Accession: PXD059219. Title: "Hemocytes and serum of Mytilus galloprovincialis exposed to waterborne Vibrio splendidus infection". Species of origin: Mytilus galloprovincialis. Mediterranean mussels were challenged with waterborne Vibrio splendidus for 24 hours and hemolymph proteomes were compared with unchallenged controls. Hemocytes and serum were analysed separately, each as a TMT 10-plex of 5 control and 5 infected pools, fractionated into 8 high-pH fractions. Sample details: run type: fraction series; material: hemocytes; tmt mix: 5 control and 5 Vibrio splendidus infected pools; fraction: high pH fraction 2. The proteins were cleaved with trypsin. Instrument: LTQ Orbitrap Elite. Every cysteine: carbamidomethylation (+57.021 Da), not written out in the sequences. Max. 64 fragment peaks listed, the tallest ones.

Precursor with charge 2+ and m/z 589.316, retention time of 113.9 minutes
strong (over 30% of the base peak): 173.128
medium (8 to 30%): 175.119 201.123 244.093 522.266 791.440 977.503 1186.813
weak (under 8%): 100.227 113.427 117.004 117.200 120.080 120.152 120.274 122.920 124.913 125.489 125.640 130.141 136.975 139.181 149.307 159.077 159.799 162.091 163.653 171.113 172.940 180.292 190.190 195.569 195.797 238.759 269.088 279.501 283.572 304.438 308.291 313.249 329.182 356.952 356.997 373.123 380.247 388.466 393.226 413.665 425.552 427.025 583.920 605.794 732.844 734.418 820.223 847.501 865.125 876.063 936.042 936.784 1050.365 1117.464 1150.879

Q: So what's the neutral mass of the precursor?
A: 1176.617 Da. Working: subtract the proton mass 1.00728 from the m/z, then multiply by 2.

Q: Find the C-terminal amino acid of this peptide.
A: Arginine (R)

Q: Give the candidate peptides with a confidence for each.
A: SIGEGLVEFAR [confident]

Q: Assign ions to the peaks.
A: y1 (175.119); y3 (393.226); y4 (522.266); y6 (734.418); y7 (791.440); y9 (977.503); b2 (201.123); a2 (173.128); IG internal (171.113); GEG internal (244.093); Imm-F (120.080)

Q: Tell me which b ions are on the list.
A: b2.

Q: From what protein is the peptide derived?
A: Splicing factor, proline- and glutamine-rich (MGAL_10B093700, A0A8B6G424), residues 239 to 249.